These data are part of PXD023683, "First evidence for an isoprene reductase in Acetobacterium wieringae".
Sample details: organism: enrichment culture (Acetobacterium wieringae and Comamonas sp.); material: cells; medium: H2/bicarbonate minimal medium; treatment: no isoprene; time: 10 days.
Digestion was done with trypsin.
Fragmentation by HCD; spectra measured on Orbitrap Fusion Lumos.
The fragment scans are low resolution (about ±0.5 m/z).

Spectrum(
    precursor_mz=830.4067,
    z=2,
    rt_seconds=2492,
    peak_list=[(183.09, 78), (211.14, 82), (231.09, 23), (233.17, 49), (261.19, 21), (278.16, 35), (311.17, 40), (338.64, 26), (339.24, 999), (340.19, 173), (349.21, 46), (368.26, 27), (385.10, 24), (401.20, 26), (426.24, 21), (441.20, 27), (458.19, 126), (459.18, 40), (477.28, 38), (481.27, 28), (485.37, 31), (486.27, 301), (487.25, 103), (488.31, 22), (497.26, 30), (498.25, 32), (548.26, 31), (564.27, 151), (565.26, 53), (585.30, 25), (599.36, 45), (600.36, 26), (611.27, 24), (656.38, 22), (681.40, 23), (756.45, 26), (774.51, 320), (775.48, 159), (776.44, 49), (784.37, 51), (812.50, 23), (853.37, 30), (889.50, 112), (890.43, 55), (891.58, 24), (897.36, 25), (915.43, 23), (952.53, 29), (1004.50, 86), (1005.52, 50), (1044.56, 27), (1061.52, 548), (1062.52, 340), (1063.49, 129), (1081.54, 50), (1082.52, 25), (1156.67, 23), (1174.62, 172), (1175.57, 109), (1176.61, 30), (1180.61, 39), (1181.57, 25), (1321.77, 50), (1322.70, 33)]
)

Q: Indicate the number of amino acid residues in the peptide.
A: Residues: 15.

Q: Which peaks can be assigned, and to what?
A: 183.09 a2+, 211.14 b2+, 261.19 y2-NH3+, 278.16 y2+, 311.17 a3+, 339.24 b3+, 349.21 y3+, 458.19 a4+, 477.28 y4+, 486.27 b4+, 487.25 b4+ 13C, 564.27 y5+, 565.26 y5+ 13C, 599.36 b5+, 656.38 b6+, 756.45 y7-H2O+, 774.51 y7+, 775.48 y7+ 13C, 889.50 y8+, 890.43 y8+ 13C, 1004.50 y9+, 1005.52 y9+ 13C, 1044.56 y10-NH3+, 1061.52 y10+, 1062.52 y10+ 13C, 1156.67 y11-H2O+, 1174.62 y11+, 1175.57 y11+ 13C, 1321.77 y12+, 1322.70 y12+ 13C

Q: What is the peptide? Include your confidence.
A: (pyro)-QVQFLGDDPISQAMK
Estimated confidence: very high, 99%
Other candidates: nothing close

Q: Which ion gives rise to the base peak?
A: m/z 339.24 is due to b3+, that is, the first 3 residues (QVQ), charge 1+.

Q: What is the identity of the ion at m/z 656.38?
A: That peak, m/z 656.38, is b6+: the first 6 residues (QVQFLG), charge 1+.